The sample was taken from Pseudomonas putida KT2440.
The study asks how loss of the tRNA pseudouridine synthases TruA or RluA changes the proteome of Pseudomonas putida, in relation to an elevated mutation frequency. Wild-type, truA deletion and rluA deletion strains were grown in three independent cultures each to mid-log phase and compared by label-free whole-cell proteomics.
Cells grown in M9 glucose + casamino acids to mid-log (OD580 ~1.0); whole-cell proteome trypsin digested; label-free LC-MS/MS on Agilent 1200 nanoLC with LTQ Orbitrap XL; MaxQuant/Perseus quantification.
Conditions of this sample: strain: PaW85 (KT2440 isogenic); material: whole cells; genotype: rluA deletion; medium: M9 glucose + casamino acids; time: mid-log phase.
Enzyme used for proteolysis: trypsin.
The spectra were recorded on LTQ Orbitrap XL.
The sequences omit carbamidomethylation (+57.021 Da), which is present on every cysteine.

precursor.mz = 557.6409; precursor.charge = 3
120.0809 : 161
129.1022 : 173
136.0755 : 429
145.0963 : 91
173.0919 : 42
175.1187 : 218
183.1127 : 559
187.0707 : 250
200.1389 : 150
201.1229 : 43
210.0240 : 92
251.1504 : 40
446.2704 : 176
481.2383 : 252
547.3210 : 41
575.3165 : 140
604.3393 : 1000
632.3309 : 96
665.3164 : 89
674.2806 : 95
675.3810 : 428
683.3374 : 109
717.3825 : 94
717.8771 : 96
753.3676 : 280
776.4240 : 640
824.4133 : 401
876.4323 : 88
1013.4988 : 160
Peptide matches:
- GPQEAISLVTAGSTLAR (confidence 0.90)
Precursor error: +0.6 ppm
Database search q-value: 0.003
From protein: Enoyl-CoA hydratase/isomerase family protein (PP_1845, Q88LT2)
Species: Pseudomonas putida
Order taken from the database: G1-S7, L8-V9, S13-A16
Peak annotations: 175.1187 (y(1)+) | 547.3210 (y(5)+) | 604.3393 (y(6)+) | 665.3164 (b(7)-H2O+) | 675.3810 (y(7)+) | 683.3374 (b(7)+) | 776.4240 (y(8)+)